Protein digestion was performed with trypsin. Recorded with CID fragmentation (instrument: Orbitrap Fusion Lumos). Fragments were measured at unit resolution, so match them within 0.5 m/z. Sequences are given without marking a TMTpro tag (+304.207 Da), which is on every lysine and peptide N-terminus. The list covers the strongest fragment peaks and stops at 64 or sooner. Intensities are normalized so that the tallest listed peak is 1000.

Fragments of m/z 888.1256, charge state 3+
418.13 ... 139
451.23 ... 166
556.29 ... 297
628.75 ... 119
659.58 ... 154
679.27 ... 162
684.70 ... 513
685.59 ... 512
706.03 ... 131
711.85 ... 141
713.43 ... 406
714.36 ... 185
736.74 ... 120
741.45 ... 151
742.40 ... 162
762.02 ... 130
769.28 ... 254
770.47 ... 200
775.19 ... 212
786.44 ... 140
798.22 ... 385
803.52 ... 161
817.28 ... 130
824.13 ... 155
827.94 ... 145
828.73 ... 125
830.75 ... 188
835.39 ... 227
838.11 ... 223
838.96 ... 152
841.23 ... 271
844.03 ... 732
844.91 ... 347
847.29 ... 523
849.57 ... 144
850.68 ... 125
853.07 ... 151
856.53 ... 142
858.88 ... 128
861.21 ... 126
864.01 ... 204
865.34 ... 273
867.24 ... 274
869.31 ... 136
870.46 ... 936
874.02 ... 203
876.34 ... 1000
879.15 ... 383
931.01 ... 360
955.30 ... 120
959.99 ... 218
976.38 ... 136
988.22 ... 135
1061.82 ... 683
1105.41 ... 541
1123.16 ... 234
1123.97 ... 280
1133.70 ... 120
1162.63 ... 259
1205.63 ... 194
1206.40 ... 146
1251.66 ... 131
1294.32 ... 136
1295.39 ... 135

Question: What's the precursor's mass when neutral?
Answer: 2661.355 Da; that is (m/z − 1.00728) times 3.

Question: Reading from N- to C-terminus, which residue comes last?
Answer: Serine, written S.

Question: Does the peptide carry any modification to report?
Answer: None to report.

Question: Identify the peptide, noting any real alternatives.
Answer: {"ISSSKGSLGGGFSSGGFSGGSFS": "confident"}

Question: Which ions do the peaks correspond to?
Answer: 418.13 b(1), 679.27 b(4), 713.43 b(9)++, 844.03 b(12)++, 931.01 b(14)++, 959.99 b(15)++, 976.38 y(11), 988.22 b(16)++, 1061.82 b(17)++, 1105.41 b(18)++, 1123.16 y(22)++, 1133.70 b(19)++, 1205.63 b(21)++

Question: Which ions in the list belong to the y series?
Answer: y11 and y22.

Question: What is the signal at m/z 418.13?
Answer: m/z 418.13: b(1), the first residue (I), charge 1+.